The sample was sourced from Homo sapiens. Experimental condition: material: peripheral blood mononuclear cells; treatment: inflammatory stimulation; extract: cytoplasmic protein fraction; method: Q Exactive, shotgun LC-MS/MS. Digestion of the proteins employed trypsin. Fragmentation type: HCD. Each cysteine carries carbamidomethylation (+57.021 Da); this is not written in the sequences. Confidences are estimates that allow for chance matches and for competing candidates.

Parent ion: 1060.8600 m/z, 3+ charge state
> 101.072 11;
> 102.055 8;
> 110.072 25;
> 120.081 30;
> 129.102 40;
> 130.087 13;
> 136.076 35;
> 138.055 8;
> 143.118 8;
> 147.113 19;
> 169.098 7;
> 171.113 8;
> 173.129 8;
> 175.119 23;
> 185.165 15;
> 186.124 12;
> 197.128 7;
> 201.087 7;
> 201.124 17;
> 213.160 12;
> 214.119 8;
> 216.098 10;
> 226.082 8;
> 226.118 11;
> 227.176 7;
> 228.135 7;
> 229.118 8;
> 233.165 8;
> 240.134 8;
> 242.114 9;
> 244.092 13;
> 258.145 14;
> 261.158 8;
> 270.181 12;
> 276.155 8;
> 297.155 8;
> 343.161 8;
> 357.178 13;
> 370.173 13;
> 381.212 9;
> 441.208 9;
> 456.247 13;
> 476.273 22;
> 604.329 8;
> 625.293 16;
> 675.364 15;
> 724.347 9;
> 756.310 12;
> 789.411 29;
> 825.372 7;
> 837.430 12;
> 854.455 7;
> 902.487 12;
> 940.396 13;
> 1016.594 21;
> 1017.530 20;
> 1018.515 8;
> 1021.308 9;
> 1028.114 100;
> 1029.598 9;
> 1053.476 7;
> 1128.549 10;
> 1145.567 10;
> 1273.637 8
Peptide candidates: {"VLENVEGLPSPGSQAAEDLQQDINAQSLEK via the M+1 peak": 0.80, "VLENVEGLPSPGSQ[Deamidated]AAEDLQQDINAQSLEK": 0.10}
The extra dalton could be deamidation or an isotope peak.
Annotated peaks (top candidate): 147.113: y1; 276.155: y2; 476.273: y4; 604.329: y5; 675.364: y6; 789.411: y7; 902.487: y8; 1017.530: y9; 1145.567: y10; 1273.637: y11; 213.160: b2; 456.247: b4; 854.455: b8; 129.102: y1-H2O; 130.087: y1-NH3; 258.145: y2-H2O; 1128.549: y10-NH3; 724.347: b7-NH3; 837.430: b8-NH3; 185.165: a2; 242.114: internal SPG; 343.161: internal ENV; 357.178: internal LEN; 370.173: internal PGSQ; 441.208: internal PGSQA; 101.072: immonium Q; 102.055: immonium E